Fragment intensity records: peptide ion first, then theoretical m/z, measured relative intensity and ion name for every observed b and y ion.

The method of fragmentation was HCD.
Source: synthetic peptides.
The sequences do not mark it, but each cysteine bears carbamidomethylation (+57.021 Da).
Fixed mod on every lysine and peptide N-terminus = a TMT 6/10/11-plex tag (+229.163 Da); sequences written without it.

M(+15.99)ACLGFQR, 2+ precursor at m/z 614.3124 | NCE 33
175.119	999	y1+
303.178	70	y2+
377.206	180	b1+
448.243	60	b2+
450.246	30	y3+
507.267	130	y4+
608.273	100	b3+
620.352	100	y5+
721.357	70	b4+
778.379	150	b5+
780.382	80	y6+
851.419	260	y7+
925.447	80	b6+
1053.506	40	b7+

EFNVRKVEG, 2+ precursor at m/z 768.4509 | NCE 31
359.213	180	b1+
458.793	40	y6++
506.281	60	b2+
589.348	749	y8++
616.879	150	b6++
620.324	110	b3+
661.408	200	y4+
666.414	320	b7++
719.393	90	b4+
730.935	999	b8++
817.509	80	y5+
875.494	180	b5+
916.578	60	y6+
1030.621	110	y7+
1177.689	260	y8+

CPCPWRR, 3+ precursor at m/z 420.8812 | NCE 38
175.119	430	y1+
307.680	80	y4++
331.220	20	y2+
387.695	20	y5++
390.201	999	b1+
436.221	250	y6++
487.254	20	b2+
543.762	30	b6++
614.352	60	y4+
647.284	80	b3+
871.436	20	y6+

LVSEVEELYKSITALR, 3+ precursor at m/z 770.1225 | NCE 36
175.119	769	y1+
288.203	80	y2+
343.254	999	b1+
359.240	70	y3+
442.323	290	b2+
460.288	100	y4+
509.335	70	y7++
529.355	140	b3+
573.372	80	y5+
590.866	120	y8++
647.408	330	y9++
658.397	430	b4+
660.404	250	y6+
711.930	290	y10++
757.466	270	b5+
776.451	140	y11++
824.982	210	b10++
825.985	260	y12++
868.498	280	b11++
886.508	240	b6+
890.506	60	y13++
925.040	140	b12++
934.022	460	y14++
983.557	529	y15++
1011.082	170	b14++
1015.551	380	b7+
1067.624	230	b15++
1128.635	190	b8+
1180.725	170	y8+
1422.852	80	y10+

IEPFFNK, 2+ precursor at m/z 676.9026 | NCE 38
343.254	719	b1+
376.276	490	y1+
472.297	999	b2+
490.319	300	y2+
569.350	60	b3+
637.387	260	y3+
716.418	100	b4+
784.456	90	y4+
863.486	90	b5+
881.508	809	y5+
977.529	70	b6+
1010.551	160	y6+

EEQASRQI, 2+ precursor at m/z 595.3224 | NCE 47
132.102	80	y1+
359.213	450	b1+
416.262	60	y3+
465.746	170	b6++
488.255	699	b2+
503.294	80	y4+
574.331	110	y5+
616.314	999	b3+
687.351	450	b4+
702.389	140	y6+
774.383	280	b5+
831.432	220	y7+

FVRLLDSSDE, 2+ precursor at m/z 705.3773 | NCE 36
148.060	120	y1+
263.087	100	y2+
350.119	40	y3+
377.239	120	b1+
429.792	80	b5++
476.307	60	b2+
487.305	999	b6++
530.821	70	b7++
574.337	70	b8++
631.851	829	b9++
973.603	50	b6+

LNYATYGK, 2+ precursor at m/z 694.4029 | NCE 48
343.254	729	b1+
376.276	440	y1+
433.297	470	y2+
457.297	999	b2+
596.361	240	y3+
620.361	390	b3+
691.398	230	b4+
697.408	150	y4+
768.445	70	y5+
792.445	100	b5+

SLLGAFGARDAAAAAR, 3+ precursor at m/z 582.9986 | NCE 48
175.119	999	y1+
246.156	90	y2+
317.202	549	b1+
388.230	130	y4+
401.220	20	y8++
430.286	509	b2+
436.738	20	y9++
459.267	150	y5+
465.249	20	y10++
530.305	460	y6+
538.783	10	y11++
543.370	260	b3+
551.832	20	b9++
574.302	10	y12++
600.392	619	b4+
602.813	40	y13++
609.346	140	b10++
644.864	90	b11++
645.331	220	y7+
659.355	30	y14++
671.429	360	b5+
680.383	130	b12++
715.897	90	y15++
751.420	10	b14++
786.938	10	b15++
818.497	60	b6+
875.519	50	b7+
946.556	20	b8+

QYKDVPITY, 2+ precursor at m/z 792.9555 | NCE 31
182.081	20	y1+
283.129	70	y2+
358.229	50	b1+
493.266	70	y4+
497.292	999	b4++
521.292	20	b2+
546.826	519	b5++
592.334	10	y5+
595.353	280	b6++
651.895	430	b7++
702.419	170	b8++
878.550	10	b3+
993.577	230	b4+
1092.645	140	b5+
1189.698	10	b6+
1227.682	20	y8+
1302.782	20	b7+